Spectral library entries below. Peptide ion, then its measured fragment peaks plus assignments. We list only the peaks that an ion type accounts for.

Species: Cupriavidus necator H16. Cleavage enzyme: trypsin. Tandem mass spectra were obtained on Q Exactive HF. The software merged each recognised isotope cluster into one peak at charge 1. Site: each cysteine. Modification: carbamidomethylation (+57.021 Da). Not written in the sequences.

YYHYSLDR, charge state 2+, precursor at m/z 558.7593
110.072 : 100.0 immonium H
136.076 : 77.7 immonium Y
175.119 : 56.2 y1
653.328 : 35.4 y5
301.130 : 16.4 internal YH
790.386 : 15.9 y6
490.263 : 15.5 y4
273.134 : 12.0 internal YH-28
299.139 : 9.0 a2
464.194 : 6.8 b3
395.695 : 6.6 y6^2
201.123 : 5.0 internal SL
158.092 : 5.0 y1-17
446.182 : 4.2 b3-18
112.088 : 4.0 immonium R-17
183.115 : 3.4 internal SL-18
Conf.: 90%

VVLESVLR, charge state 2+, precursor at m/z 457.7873
171.149 : 100.0 a2
716.431 : 56.9 y6
199.144 : 33.0 b2
474.303 : 23.9 y4
175.119 : 23.0 y1
603.351 : 16.8 y5
243.134 : 7.7 internal LE
215.139 : 6.6 internal LE-28
815.495 : 6.4 y7
271.176 : 5.9 y2-17
185.165 : 3.8 internal VL-28
158.093 : 3.2 y1-17
330.166 : 3.2 internal LES
213.160 : 2.8 internal VL
288.204 : 2.6 y2
312.231 : 2.4 b3
Conf.: 99%

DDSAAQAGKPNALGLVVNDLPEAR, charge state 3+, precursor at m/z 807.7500
913.473 : 100.0 y8
472.252 : 84.8 y4
814.405 : 81.0 y7
585.335 : 74.2 y5
300.084 : 60.2 b3-18
371.118 : 48.1 b4-18
246.156 : 44.9 y2
1012.536 : 37.1 y9
175.119 : 31.2 y1
231.061 : 29.3 b2
1182.640 : 27.7 y11
186.124 : 27.0 internal GK
318.094 : 23.2 b3
700.362 : 21.9 y6
283.142 : 19.6 internal PNA
389.129 : 17.7 b4
212.104 : 15.7 internal PN
460.167 : 15.5 b5
203.066 : 14.0 a2
1296.613 : 13.6 b14
659.264 : 13.2 b7
455.227 : 12.4 y4-17
200.104 : 12.3 internal AQ
588.226 : 11.9 b6
159.076 : 11.2 internal SA
171.112 : 10.2 internal LG
329.147 : 9.6 internal VND
442.157 : 9.2 b5-18
1577.863 : 9.1 y15
1409.708 : 7.7 b15
143.081 : 7.2 internal AA
143.118 : 6.6 internal LG-28
213.160 : 6.4 internal LV
Conf.: 99%